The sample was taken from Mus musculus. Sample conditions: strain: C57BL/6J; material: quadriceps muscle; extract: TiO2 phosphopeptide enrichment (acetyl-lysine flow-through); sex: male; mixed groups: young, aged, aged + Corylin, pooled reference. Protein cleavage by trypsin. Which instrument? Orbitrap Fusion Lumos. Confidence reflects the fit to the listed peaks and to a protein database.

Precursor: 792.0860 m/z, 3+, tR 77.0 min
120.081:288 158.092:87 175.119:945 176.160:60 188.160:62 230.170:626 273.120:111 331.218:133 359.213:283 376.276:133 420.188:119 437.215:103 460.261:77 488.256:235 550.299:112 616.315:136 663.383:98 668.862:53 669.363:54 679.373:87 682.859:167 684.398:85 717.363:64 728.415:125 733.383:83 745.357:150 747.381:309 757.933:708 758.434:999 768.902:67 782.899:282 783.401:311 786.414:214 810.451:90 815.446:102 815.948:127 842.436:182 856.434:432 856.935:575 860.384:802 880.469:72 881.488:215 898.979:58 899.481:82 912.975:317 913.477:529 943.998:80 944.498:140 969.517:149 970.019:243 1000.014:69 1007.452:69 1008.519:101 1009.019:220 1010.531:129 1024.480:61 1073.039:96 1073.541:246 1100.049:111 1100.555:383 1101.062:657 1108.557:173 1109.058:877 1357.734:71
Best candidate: (+229.16)-EQ(+0.98)QEDFK(+229.16)EAFLLFDR, probability 98%
Precursor error: +4.4 ppm
Intensity explained: 74%
Bond coverage: 13 of 14
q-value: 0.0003
Protein's organism: Mus musculus
Annotated peaks:
mz,ion
175.12,y1 +R
437.22,y3 +FD
550.30,y4 +L
663.38,y5 +L
810.45,y6 +F
881.49,y7 +A
1010.53,y8 +E
684.40,y9++ +K(+229.16)
757.93,y10++ +F
815.45,y11++ +D
944.00,y13++ +QE
1008.52,y14++ +Q(+0.98)
359.21,b1 +(+229.16)-E
488.26,b2 +Q(+0.98)
616.32,b3 +Q
745.36,b4 +E
860.38,b5 +D
1007.45,b6 +F
682.86,b7++ +K(+229.16)
747.38,b8++ +E
782.90,b9++ +A
856.43,b10++ +F
912.98,b11++ +L
969.52,b12++ +L
158.09,y1-NH3
273.12,y2-NH3
420.19,y3-NH3
1000.01,y14-NH3++
331.22,a1
460.26,a2
717.36,a4
786.41,prec-NH3+++
120.08,Imm-F
230.17,intact tag
758.43,y10++ M+1
783.40,b9++ M+1
815.95,y11++ M+1
856.94,b10++ M+1
913.48,b11++ M+1
944.50,y13++ M+1
970.02,b12++ M+1
1009.02,y14++ M+1